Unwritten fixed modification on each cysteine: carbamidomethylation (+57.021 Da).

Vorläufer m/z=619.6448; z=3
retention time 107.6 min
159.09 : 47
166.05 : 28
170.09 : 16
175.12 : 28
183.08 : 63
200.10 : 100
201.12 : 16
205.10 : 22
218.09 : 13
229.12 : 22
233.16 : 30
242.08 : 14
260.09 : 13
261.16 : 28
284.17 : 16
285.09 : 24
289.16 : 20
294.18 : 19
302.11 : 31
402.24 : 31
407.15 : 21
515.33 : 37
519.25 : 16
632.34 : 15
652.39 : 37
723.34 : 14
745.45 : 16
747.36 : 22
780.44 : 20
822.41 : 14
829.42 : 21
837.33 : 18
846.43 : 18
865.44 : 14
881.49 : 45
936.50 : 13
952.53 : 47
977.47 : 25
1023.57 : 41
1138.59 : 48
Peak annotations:
| m/z | ion |
|---|---|
| 175.12 | y1 +R |
| 289.16 | y2 +N |
| 402.24 | y3 +L |
| 515.33 | y4 +L |
| 652.39 | y5 +H |
| 780.44 | y6 +Q |
| 881.49 | y7 +T |
| 952.53 | y8 +A |
| 1023.57 | y9 +A |
| 1138.59 | y10 +D |
| 829.42 | y15^2+ |
| 200.10 | b2 +AQ |
| 747.36 | y14-17^2+ |
| 183.08 | b2-17 |
| 201.12 | internal DL-28 |
| 205.10 | internal FG |
| 229.12 | internal DL |
| 242.08 | internal GSD-18 |
| 260.09 | internal GSD |
| 407.15 | internal FGSD |
ID: AQFGSDLDAATQHLLNR
Certainty: firm, 99%
Competing matches: none in contention
Error: -2.7 ppm
Matched intensity: 62%
Cleavage: one end was not made by the enzyme
Order not shown by the fragments: A1-Q2, F3-L7

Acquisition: Protease used: trypsin. The mass spectrometer used for acquisition was Q Exactive.